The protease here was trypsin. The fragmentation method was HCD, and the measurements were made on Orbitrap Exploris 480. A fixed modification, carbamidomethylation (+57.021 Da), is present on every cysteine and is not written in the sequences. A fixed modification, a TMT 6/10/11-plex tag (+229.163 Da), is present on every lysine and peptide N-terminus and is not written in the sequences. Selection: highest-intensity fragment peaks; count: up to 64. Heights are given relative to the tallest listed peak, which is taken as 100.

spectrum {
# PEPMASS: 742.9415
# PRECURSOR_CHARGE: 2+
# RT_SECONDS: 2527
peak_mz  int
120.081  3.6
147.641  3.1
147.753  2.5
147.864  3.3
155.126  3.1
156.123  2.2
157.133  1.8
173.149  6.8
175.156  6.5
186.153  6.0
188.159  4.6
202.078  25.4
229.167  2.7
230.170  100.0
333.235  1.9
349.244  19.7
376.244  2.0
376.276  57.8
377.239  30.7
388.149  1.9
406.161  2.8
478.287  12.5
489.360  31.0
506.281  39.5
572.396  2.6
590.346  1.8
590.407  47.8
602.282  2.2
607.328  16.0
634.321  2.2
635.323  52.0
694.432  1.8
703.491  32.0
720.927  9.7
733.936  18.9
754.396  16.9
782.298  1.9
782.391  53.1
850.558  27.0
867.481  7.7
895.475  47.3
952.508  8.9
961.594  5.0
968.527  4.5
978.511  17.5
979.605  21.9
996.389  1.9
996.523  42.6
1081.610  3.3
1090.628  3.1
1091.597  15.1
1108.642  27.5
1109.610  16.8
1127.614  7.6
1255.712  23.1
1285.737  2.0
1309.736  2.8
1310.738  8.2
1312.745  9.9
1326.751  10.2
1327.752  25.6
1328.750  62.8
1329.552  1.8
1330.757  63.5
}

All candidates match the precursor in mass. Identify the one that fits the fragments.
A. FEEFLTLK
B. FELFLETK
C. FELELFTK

Choice A, FEEFLTLK. Matches (b and y ions) = 14 for A, 6 for B and 6 for C.

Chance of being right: 99%
What each peak is:
y1: 376.276
y2: 489.360
y3: 590.407
y4: 703.491
y5: 850.558
y6: 979.605
y7: 1108.642
b1: 377.239
b2: 506.281
b3: 635.323
b4: 782.391
b5: 895.475
b6: 996.523
b7: 1109.610
y3-H2O: 572.396
y6-H2O: 961.594
y7-H2O: 1090.628
b6-H2O: 978.511
b7-H2O: 1091.597
a1: 349.244
a2: 478.287
a3: 607.328
a4: 754.396
a5: 867.481
a6: 968.527
a7: 1081.610
parent-H2O++: 733.936
EEF-H2O internal: 388.149
EEF internal: 406.161
imm F: 120.081
cleaved tag: 230.170